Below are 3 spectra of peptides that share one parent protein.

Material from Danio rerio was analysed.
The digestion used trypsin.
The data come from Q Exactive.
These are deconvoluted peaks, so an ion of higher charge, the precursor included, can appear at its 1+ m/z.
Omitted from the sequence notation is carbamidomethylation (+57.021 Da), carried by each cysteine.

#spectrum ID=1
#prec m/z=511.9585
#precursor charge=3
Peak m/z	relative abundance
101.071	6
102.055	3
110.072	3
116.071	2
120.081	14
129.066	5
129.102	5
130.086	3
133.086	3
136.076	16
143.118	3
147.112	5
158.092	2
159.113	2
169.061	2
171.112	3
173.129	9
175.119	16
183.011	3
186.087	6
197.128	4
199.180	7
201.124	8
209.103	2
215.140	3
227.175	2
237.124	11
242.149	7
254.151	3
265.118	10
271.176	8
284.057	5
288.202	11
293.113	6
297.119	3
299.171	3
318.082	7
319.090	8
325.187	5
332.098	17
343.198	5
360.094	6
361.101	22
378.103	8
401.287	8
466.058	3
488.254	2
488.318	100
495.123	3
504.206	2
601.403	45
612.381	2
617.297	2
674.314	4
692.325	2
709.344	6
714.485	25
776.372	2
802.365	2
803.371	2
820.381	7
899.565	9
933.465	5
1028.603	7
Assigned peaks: y(1) at 175.119; y(2) at 288.202; y(3) at 401.287; y(4) at 488.318; y(5) at 601.403; y(6) at 714.485; y(8) at 899.565; y(9) at 1028.603; b(2) at 129.066; b(3) at 242.149; b(4) at 343.198; b(7) at 692.325; b(8) at 820.381; b(9) at 933.465; y(1)-NH3 at 158.092; y(2)-NH3 at 271.176; b(4)-H2O at 325.187; b(5)-H2O at 488.254; b(6)-H2O at 617.297; b(7)-H2O at 674.314; b(8)-H2O at 802.365; a(2) at 101.071; internal GL-CO at 143.118; internal GL at 171.112; internal IS-CO at 173.129; internal GQ at 186.087; internal LT-H2O at 197.128; internal LI-CO at 199.180; internal IS at 201.124; internal LT at 215.140; internal LI at 227.175; internal TY-CO at 237.124; internal TY at 265.118; internal YE at 293.113; internal GQL at 299.171; immonium E at 102.055; immonium Y at 136.076
Leading candidate: AGLTYEGQLISILR - 99%

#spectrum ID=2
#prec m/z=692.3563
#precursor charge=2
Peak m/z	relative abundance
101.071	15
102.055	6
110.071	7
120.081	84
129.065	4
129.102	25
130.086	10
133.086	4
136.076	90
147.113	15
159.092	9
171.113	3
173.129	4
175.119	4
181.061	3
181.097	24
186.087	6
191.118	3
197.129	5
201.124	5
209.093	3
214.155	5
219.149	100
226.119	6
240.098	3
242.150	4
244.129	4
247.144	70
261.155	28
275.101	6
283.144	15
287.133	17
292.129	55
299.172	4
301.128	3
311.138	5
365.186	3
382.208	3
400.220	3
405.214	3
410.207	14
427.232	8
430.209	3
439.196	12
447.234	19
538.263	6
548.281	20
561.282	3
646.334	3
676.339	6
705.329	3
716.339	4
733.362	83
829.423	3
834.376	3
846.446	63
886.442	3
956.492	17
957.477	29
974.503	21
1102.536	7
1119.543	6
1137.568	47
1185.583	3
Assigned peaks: y(1) at 147.113; y(2) at 261.155; y(3) at 447.234; y(4) at 548.281; y(5) at 676.339; y(6) at 733.362; y(7) at 846.446; y(8) at 974.503; y(9) at 1137.568; b(2) at 247.144; b(3) at 410.207; b(4) at 538.263; y(1)-H2O at 129.102; y(1)-NH3 at 130.086; y(2)-NH3 at 244.129; y(3)-NH3 at 430.209; y(6)-NH3 at 716.339; y(7)-NH3 at 829.423; y(8)-H2O at 956.492; y(8)-NH3 at 957.477; a(2) at 219.149; a(3) at 382.208; internal IG at 171.113; internal GQ at 186.087; internal QI-CO at 214.155; internal QI at 242.150; internal FY-CO at 283.144; internal GQT at 287.133; internal YQ at 292.129; internal QIG at 299.172; internal WN at 301.128; internal FY at 311.138; internal IGQT at 400.220; internal YQI at 405.214; internal QIGQ at 427.232; internal FYQ at 439.196; immonium Q at 101.071; immonium F at 120.081; immonium Y at 136.076; immonium W at 159.092
Leading candidate: VFYQIGQTWNK - 99%

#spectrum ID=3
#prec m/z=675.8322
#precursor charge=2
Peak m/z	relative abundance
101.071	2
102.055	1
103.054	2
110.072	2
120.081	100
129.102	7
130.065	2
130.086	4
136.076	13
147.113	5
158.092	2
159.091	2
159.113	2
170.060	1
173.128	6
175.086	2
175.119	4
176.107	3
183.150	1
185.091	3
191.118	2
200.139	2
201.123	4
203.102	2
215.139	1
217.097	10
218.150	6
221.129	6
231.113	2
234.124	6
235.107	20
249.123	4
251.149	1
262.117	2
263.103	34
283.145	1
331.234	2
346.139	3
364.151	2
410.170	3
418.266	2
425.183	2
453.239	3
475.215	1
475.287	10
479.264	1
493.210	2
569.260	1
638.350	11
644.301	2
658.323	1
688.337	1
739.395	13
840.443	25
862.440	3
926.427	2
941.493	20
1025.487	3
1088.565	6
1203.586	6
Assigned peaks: y(1) at 147.113; y(2) at 218.150; y(3) at 331.234; y(4) at 418.266; y(5) at 475.287; y(6) at 638.350; y(7) at 739.395; y(8) at 840.443; y(9) at 941.493; y(10) at 1088.565; y(11) at 1203.586; b(2) at 263.103; b(3) at 410.170; y(1)-H2O at 129.102; y(1)-NH3 at 130.086; y(2)-H2O at 200.139; y(2)-NH3 at 201.123; b(4)-H2O at 493.210; a(2) at 235.107; internal TT-H2O at 185.091; internal TT at 203.102; internal FT-CO at 221.129; internal FT-H2O at 231.113; internal FT at 249.123; internal DFT-H2O at 346.139; internal DFT at 364.151; immonium F at 120.081; immonium Y at 136.076
Leading candidate: FDFTTTYGSLAK - 99%

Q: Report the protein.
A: Fibronectin (fn1b, A2CEW3).